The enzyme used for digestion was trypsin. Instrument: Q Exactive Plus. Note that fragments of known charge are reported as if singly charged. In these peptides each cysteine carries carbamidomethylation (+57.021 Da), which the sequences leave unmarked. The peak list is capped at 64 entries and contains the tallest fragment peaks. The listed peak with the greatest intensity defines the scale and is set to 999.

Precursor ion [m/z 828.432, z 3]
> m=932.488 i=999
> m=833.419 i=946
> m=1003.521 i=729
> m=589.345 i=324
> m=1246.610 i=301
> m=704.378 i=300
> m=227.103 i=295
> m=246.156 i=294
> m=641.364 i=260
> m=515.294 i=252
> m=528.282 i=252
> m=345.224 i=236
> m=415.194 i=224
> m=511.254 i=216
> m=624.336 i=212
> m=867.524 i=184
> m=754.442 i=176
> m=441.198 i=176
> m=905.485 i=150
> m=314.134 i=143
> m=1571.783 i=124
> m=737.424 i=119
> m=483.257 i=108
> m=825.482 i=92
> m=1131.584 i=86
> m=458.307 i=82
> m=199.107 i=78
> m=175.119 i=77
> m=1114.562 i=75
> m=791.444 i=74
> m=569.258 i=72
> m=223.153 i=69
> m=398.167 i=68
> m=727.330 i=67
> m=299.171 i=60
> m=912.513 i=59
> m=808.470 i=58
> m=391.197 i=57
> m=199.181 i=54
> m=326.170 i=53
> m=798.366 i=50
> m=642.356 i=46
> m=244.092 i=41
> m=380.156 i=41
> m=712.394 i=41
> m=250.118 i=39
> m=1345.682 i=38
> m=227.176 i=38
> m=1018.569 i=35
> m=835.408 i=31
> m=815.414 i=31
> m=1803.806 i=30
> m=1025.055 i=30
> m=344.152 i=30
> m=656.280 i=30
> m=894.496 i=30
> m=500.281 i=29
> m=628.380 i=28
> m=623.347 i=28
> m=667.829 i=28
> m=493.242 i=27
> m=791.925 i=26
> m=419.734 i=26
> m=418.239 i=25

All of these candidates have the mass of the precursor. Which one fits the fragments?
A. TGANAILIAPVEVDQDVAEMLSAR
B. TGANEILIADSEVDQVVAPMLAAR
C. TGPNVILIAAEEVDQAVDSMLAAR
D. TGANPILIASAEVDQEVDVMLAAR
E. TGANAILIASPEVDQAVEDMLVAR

Option: E; peptide: TGANAILIASPEVDQAVEDMLVAR.

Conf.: firm, 99%
Explained peaks: y1 (175.119), internal PE-28 (199.107), internal IL-28 (199.181), internal PE (227.103), internal IL (227.176), internal DQ (244.092), y2 (246.156), internal NAI (299.171), internal SPE (314.134), internal PEV (326.170), b4 (344.152), y3 (345.224), b5-17 (398.167), b5 (415.194), internal PEVD (441.198), y4 (458.307), a6 (500.281), b6-17 (511.254), b6 (528.282), internal PEVDQ (569.258), y5 (589.345), b7-18 (623.347), b7-17 (624.336), b7 (641.364), y6 (704.378), b8-17 (737.424), b8 (754.442), y7-18 (815.414), b9 (825.482), y7 (833.419), b10-18 (894.496), b10 (912.513), y8 (932.488), y9 (1003.521), y10-17 (1114.562), y10 (1131.584), y11 (1246.610), y12 (1345.682), y14 (1571.783)